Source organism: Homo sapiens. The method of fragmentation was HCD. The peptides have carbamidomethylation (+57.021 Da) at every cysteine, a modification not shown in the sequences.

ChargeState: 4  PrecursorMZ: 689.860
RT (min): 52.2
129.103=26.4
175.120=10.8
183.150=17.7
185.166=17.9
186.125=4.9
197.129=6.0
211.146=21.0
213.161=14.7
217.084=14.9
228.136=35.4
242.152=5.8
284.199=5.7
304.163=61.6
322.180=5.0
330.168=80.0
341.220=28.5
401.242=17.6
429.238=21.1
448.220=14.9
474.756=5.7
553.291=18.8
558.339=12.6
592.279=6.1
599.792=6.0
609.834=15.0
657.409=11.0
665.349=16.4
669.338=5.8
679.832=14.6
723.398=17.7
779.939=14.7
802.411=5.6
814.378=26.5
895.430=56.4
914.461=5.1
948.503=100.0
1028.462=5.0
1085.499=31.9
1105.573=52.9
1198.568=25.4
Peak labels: y1 +R 175.120; y2 +E 304.163; y5 +HID 669.338; y7 +PE 895.430; y7++ 448.220; y9 +PL 1105.573; y9++ 553.291; y10++ +L 609.834; y12++ +VQ 723.398; y13++ +L 779.939; b7 814.378; b9 +VD 1028.462; b10 +G 1085.499; b11 +L 1198.568; b11++ 599.792; y11-NH3++ 665.349; int. LP-CO 183.150; int. LV-CO 185.166; int. LP 211.146; int. LV 213.161; int. LN 228.136; int. QL 242.152; int. GLL 284.199; int. LVQ 341.220; int. PEHID 592.279
Assignment: KLNNDDNVDGLLVQLPLPEHIDER (good, 90%)
Monoisotopic mass: 2755.4141 Da
Backbone bonds with an ion: 11 of 23
Protein: Bifunctional methylenetetrahydrofolate dehydrogenase/cyclohydrolase, mitochondrial (MTHFD2, P13995)
Location: 119-142
Observed mass: 2755.411 Da
Residues the ladder does not order: K1-N7, V8-D9, V13-Q14, P16-L17, P18-E19, H20-D22